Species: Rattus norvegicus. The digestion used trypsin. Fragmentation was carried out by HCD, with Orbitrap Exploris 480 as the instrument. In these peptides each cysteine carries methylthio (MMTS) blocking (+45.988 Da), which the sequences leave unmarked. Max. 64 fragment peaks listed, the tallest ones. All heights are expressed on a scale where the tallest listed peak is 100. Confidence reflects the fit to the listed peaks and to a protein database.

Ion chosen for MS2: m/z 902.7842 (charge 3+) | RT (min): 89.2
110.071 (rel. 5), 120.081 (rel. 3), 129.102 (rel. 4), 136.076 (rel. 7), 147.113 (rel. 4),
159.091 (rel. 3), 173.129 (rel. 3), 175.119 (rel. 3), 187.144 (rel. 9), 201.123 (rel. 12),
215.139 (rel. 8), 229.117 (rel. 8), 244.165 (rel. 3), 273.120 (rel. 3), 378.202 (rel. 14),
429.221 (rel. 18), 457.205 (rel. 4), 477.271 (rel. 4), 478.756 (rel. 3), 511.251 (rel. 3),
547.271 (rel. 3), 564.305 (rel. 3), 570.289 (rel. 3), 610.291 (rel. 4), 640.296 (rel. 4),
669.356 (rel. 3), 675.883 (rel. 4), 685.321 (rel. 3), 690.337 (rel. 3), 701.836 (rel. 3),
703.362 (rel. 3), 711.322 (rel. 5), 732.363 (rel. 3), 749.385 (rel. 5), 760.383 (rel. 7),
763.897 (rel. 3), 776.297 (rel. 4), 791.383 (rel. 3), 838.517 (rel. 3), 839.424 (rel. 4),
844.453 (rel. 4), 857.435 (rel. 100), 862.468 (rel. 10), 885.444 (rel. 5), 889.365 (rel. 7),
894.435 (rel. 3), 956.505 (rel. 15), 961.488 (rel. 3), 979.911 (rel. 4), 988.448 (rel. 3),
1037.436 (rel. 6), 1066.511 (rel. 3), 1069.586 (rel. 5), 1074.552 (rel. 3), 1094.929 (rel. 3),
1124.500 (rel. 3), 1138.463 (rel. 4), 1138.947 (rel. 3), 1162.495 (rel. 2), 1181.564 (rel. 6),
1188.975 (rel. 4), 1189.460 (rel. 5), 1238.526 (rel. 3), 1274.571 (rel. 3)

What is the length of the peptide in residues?
Peptide length = 27 residues.

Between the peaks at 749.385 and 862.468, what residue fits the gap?
The gap is 113.083, which matches leucine or isoleucine (L/I), residue mass 113.084.

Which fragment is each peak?
y1 (147.113) | y5 (547.271) | y7 (703.362) | y8 (760.383) | y9 (857.435) | y9++ (429.221) | y10 (956.505) | y10++ (478.756) | y11 (1069.586) | y18++ (894.435) | b2 (215.139) | b3 (378.202) | b4 (477.271) | b5 (564.305) | b7 (749.385) | b8 (862.468) | y1-H2O (129.102) | y2-NH3 (201.123) | y9-H2O (839.424) | b7-NH3 (732.363) | b8-H2O (844.453) | a2 (187.144) | SGQ internal (273.120) | PSSGQ internal (457.205) | PGGVAE internal (511.251) | PSSGQL internal (570.289) | immonium Y (136.076)

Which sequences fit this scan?
TIYVSGQIGM[+15.9949]DPSSGQLVPGGVAEEAK (99%)

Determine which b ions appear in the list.
b2, b3, b4, b5, b7 and b8.